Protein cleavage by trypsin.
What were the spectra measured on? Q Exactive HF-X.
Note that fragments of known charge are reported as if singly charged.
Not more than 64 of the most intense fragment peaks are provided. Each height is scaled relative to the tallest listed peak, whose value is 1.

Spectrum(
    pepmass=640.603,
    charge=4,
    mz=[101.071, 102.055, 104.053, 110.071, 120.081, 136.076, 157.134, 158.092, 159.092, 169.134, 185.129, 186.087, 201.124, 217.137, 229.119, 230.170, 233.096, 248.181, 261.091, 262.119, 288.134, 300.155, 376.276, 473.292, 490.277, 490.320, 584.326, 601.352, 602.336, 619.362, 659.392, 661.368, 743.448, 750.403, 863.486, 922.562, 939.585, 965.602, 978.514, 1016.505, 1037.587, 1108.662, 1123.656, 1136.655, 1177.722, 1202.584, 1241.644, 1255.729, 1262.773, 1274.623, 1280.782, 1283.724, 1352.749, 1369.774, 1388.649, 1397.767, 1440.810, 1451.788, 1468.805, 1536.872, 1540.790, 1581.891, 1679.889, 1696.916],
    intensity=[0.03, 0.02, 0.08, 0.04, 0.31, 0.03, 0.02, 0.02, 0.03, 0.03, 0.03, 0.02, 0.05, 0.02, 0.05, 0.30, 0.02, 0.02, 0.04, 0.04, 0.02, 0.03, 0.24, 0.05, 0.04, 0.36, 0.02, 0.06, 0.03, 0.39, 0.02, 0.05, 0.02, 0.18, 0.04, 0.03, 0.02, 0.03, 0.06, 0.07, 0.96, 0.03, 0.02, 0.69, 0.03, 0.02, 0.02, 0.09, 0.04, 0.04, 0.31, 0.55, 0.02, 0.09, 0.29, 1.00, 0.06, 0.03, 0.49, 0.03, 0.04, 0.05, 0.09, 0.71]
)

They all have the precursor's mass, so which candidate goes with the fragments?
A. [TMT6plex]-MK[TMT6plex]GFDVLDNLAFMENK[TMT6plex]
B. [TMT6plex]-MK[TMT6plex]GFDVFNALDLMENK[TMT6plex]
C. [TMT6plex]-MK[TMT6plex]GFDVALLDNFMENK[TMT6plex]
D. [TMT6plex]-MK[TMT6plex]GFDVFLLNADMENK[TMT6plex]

Chosen: B ([TMT6plex]-MK[TMT6plex]GFDVFNALDLMENK[TMT6plex]).

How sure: 0.99
Identified fragments: 376.276 [y1]; 490.320 [y2]; 619.362 [y3]; 750.403 [y4]; 863.486 [y5]; 978.514 [y6]; 922.562 [b4]; 1037.587 [b5]; 1136.655 [b6]; 1283.724 [b7]; 1397.767 [b8]; 1468.805 [b9]; 1581.891 [b10]; 1696.916 [b11]; 473.292 [y2-17]; 601.352 [y3-18]; 602.336 [y3-17]; 1451.788 [b9-17]; 1679.889 [b11-17]; 1108.662 [a6]; 1255.729 [a7]; 1369.774 [a8]; 1440.810 [a9]; 157.134 [internal AL-28]; 158.092 [internal NA-28]; 185.129 [internal AL]; 186.087 [internal NA]; 201.124 [internal LD-28]; 229.119 [internal LD]; 233.096 [internal ME-28]; 261.091 [internal ME]; 262.119 [internal FN]; 300.155 [internal ALD]; 102.055 [immonium E]; 104.053 [immonium M]; 120.081 [immonium F]; 230.170 [tag ion]